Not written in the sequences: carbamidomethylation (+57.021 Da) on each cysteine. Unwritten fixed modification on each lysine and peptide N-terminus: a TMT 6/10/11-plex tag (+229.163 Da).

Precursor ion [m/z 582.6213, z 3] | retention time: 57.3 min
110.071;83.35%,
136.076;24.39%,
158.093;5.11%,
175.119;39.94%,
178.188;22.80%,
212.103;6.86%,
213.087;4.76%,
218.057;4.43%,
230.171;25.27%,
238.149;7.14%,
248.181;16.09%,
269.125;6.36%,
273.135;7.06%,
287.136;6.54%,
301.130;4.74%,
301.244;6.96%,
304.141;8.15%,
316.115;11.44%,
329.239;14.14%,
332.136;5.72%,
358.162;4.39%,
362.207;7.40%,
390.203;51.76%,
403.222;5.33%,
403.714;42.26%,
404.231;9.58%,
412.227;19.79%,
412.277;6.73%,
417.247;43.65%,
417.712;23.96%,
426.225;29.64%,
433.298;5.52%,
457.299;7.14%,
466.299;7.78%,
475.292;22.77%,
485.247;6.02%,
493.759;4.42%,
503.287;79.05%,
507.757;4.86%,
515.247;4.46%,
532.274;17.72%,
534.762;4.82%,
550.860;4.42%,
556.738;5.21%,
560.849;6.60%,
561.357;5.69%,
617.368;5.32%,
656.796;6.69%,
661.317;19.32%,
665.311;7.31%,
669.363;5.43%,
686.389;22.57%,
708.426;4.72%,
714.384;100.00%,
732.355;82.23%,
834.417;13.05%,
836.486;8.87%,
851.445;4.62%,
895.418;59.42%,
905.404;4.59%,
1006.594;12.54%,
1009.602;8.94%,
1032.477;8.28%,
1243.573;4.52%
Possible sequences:
1. CIPNHYAEDLER, secure, 99%
Mods: only the fixed ones | Calculated mass: 1744.8406 Da | Error: +0.9 ppm | Matched intensity: 75% | Bond coverage: 9 of 11 | Source protein: Hypoxanthine-guanine phosphoribosyltransferase (HPRT1, P00492) | Residues: 23-34 | Neutral mass: 1744.842 Da | Specificity: one end was not made by the enzyme | Order not fixed by the main ion series: P3-N4, L10-E11
Assigned peaks: 110.071 [imm. H]; 136.076 [imm. Y]; 158.093 [y1-NH3]; 175.119 [y1]; 212.103 [internal-PN]; 230.171 [tag ion]; 273.135 [internal-HY-CO]; 287.136 [y2-NH3]; 301.130 [internal-HY]; 316.115 [internal-AED]; 358.162 [internal-EDL]; 362.207 [a1]; 390.203 [b1]; 417.247 [y3]; 417.712 [b5-NH3^2]; 426.225 [b5^2]; 475.292 [a2]; 503.287 [b2]; 507.757 [b6^2]; 515.247 [y4-NH3]; 532.274 [y4]; 534.762 [b7-NH3^2]; 656.796 [b9-NH3^2]; 661.317 [y5]; 665.311 [b9^2]; 686.389 [a4]; 714.384 [b4]; 732.355 [y6]; 834.417 [b5-NH3]; 851.445 [b5]; 895.418 [y7]; 1032.477 [y8]; 1243.573 [y10]

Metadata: Sample: Homo sapiens. For digestion, trypsin was used. Instrument and fragmentation method: Q Exactive, HCD.